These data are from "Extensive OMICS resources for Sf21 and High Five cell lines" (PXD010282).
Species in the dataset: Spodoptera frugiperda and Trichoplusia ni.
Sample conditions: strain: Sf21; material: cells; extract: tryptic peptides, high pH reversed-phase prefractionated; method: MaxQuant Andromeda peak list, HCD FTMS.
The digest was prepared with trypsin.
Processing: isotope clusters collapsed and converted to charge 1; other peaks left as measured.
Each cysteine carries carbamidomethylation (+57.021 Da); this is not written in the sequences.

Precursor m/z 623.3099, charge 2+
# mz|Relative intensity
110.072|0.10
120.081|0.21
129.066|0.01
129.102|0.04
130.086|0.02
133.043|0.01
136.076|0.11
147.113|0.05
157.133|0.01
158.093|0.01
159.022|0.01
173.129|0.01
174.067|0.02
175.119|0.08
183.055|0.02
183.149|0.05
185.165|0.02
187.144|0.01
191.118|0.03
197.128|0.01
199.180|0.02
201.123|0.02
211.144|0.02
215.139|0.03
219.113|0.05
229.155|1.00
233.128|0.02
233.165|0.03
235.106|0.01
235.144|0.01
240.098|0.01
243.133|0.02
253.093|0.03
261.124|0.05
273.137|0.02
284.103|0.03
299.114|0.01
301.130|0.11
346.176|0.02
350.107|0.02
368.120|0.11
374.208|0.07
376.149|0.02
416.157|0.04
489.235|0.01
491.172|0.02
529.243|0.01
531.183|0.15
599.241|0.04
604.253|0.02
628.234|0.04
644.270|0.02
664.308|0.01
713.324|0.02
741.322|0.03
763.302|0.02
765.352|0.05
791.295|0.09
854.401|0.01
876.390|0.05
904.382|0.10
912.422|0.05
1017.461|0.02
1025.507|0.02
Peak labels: y(2)+ at 229.155 | b(2)+ at 301.130 | b(3)+ at 416.157 | b(4)+ at 531.183 | b(5)+ at 628.234 | b(6)+ at 791.295 | b(7)+ at 904.382 | b(8)+ at 1017.461 | y(2)-H2O+ at 211.144 | a(2)+ at 273.137 | a(6)+ at 763.302 | a(7)+ at 876.390 | int. PY-CO at 233.128 | int. HD at 253.093 | int. PY at 261.124 | int. HDD at 368.120 | int. PYL at 374.208 | int. DPY at 376.149 | int. DPYL at 489.235 | immonium H at 110.072 | immonium Y at 136.076
Likeliest peptide: YHDDPYLIPL
Probability: 99%
Theoretical neutral mass: 1244.6077 Da | Error: -2.0 ppm | Matched intensity: 64% | Cleavages seen: 7 of 9 | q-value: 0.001 | Neutral mass: 1244.605 Da | Termini: one end was not made by the enzyme | Residues whose order the peaks leave open: Y1-H2, P9-L10